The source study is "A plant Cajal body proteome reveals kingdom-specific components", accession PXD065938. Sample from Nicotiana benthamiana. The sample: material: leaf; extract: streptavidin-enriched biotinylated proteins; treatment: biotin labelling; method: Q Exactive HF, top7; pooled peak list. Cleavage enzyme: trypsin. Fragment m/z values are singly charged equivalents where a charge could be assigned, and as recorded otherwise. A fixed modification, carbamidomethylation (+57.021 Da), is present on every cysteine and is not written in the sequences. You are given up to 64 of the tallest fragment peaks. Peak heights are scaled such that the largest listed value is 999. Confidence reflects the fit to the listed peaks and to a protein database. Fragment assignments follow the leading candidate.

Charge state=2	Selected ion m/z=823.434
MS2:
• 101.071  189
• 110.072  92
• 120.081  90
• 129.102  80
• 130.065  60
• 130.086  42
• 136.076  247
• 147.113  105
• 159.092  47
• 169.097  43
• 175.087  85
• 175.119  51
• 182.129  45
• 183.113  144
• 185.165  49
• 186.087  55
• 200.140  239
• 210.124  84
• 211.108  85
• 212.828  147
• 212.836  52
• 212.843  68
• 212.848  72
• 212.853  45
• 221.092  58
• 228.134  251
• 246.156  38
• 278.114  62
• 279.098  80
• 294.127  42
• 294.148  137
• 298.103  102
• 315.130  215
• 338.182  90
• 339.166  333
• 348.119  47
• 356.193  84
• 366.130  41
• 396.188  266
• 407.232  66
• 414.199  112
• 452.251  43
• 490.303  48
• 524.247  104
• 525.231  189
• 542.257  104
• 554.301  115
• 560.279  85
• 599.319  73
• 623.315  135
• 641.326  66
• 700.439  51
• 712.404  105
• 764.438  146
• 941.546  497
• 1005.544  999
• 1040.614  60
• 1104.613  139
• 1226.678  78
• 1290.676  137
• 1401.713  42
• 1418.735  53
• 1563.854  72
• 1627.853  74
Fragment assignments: y1 (147.113); y2 (294.148); y3 (407.232); y4 (554.301); y6 (764.438); y9 (1005.544); y10 (1104.613); y12 (1290.676); y13 (1418.735); b2 (228.134); b3 (356.193); b5 (542.257); b6 (641.326); y1-H2O (129.102); y1-NH3 (130.086); y4-CH4SO (490.303); y6-CH4SO (700.439); y9-CH4SO (941.546); y10-CH4SO (1040.614); y12-CH4SO (1226.678); y13-NH3 (1401.713); b2-H2O (210.124); b2-NH3 (211.108); b3-H2O (338.182); b3-NH3 (339.166); b4-NH3 (396.188); b5-H2O (524.247); b5-NH3 (525.231); b6-H2O (623.315); a1 (101.071); a2 (200.140); QG internal (186.087); QGE internal (315.130); VQGE internal (414.199); PGSPI internal (452.251); PGSPIF internal (599.319); immonium F (120.081)
Putative peptide: QVQGEVPGSPIFIM[+15.9949]K, 0.99
Elemental formula: C74H120N18O22S | Backbone bonds with an ion: 9 of 14 | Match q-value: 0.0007 | Order not fixed by the main ion series: Q1-V2, G4-E5, P7-S9, P10-I11